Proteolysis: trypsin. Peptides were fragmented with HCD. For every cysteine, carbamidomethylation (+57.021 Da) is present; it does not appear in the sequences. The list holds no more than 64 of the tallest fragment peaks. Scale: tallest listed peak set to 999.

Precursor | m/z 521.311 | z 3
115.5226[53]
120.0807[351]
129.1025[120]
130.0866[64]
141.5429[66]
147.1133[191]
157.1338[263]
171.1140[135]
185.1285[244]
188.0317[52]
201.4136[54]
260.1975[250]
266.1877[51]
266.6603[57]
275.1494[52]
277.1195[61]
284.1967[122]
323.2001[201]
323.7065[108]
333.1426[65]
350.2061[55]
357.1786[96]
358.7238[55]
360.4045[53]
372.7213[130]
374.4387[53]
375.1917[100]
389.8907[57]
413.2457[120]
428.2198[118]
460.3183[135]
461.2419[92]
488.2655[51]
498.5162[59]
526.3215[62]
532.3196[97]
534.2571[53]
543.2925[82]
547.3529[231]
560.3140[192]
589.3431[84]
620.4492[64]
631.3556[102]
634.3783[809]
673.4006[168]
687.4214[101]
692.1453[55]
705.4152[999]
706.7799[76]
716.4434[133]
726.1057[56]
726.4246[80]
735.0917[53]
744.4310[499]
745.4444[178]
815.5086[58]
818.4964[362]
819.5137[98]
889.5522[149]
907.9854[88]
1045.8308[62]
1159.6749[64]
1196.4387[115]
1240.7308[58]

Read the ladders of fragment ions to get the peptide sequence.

Precursor: m/z 521.311; charge: 3+; neutral mass: 1560.911 Da.

The y series goes from the C-terminus, and its starting value is water plus a proton (19.018):
y1 147.1133: +128.0955 = K
y2 260.1975: +113.0842 = L/I
y4 460.3183: +200.1208 = a gap (could be L/I + S, or T + V, in either order)
y5 547.3529: +87.0346 = S
y6 634.3783: +87.0254 = S
y7 705.4152: +71.0369 = A
y8 818.4964: +113.0812 = L/I
y9 889.5522: +71.0558 = A
From the last y ion to the whole peptide (MH+): 672.37 = a stretch of undetermined residues

b series, reading in from the N-terminus, initial value a proton (1.007):
b? 284.1967: +283.1894 = a stretch of undetermined residues
b? 413.2457: +129.0490 = E
b? 560.3140: +147.0683 = F
b? 673.4006: +113.0866 = L/I
b? 744.4310: +71.0304 = A

The steps fix [283.1894 Da]EFLALASS[200.1208 Da]LK, where a mass stands for residues that they leave open. Any L could be I.

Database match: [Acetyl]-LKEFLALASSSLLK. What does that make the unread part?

283.1894 Da is [Acetyl]-LK, whose residues add up to 283.190.
200.1208 Da is SL, whose residues add up to 200.116.
Its calculated mass is 1560.913 Da, and the precursor gives 1560.911.

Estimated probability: 0.99
Identified fragments:
120.0807  imm F
129.1025  y1-H2O
130.0866  y1-NH3
147.1133  y1
157.1338  int. LA-CO
185.1285  int. LA
260.1975  y2
266.1877  b2-H2O
277.1195  int. EF
284.1967  b2
333.1426  int. ASSS
372.7213  b6^2
375.1917  int. SSSL
413.2457  b3
460.3183  y4
461.2419  int. EFLA
532.3196  a4
543.2925  b10-NH3^2
547.3529  y5
560.3140  b4
631.3556  y12-NH3^2
634.3783  y6
673.4006  b5
687.4214  y7-H2O
705.4152  y7
716.4434  a6
726.4246  b6-H2O
744.4310  b6
818.4964  y8
889.5522  y9